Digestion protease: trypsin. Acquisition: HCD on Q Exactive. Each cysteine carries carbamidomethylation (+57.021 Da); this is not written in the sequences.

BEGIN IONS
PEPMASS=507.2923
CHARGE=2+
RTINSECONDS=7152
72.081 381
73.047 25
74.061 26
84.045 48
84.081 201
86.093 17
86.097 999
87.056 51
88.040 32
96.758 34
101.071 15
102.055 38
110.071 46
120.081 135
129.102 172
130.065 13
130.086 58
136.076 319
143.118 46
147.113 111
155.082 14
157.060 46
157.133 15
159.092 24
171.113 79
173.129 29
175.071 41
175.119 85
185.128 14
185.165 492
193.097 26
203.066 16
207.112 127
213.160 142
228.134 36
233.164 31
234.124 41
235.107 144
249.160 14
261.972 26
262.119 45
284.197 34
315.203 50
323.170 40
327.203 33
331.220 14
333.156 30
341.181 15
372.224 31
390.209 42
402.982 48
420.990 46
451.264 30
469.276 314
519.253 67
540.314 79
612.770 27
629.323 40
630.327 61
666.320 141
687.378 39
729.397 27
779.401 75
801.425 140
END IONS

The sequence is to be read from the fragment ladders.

In neutral form, the 2+ precursor at m/z 507.2923 has a mass of 1012.570 Da.

y series, reading in from the C-terminus, initial value water plus a proton (19.018):
y1 147.113: +128.095 = K
y3 315.203: +168.090 = a gap that may be A + P (this step gives no order)
y4 372.224: +57.021 = G
y5 469.276: +97.052 = P
y6 540.314: +71.038 = A
y7 687.378: +147.064 = F
y8 801.425: +114.047 = N
Delta mass, final y ion to intact peptide (MH+): 212.15 = a gap that may be L/I + V (this step gives no order)

b ladder as read from the N-terminus, with a proton (1.007) as the base:
b2 213.160: +212.153 = a gap that may be L/I + V (this step gives no order)
b3 327.203: +114.043 = N

Together the steps give {212.153}NFAPG{168.090}K, with each open stretch written as its mass.

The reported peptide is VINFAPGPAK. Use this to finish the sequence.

- VI: calculated 212.152, observed 212.153
- PA: calculated 168.090, observed 168.090
Peptide mass: 1012.571 Da (calculated).

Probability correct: 0.99
Matched peaks: 147.11 (y1), 315.20 (y3), 372.22 (y4), 469.28 (y5), 540.31 (y6), 687.38 (y7), 801.43 (y8), 213.16 (b2), 327.20 (b3), 129.10 (y1-H2O), 130.09 (y1-NH3), 779.40 (b8-NH3), 185.17 (a2), 155.08 (internal PG), 228.13 (internal IN), 234.12 (internal NF-CO), 262.12 (internal NF), 323.17 (internal APGP), 333.16 (internal NFA), 72.08 (imm. V), 84.08 (imm. K-NH3), 86.10 (imm. L/I), 87.06 (imm. N), 120.08 (imm. F)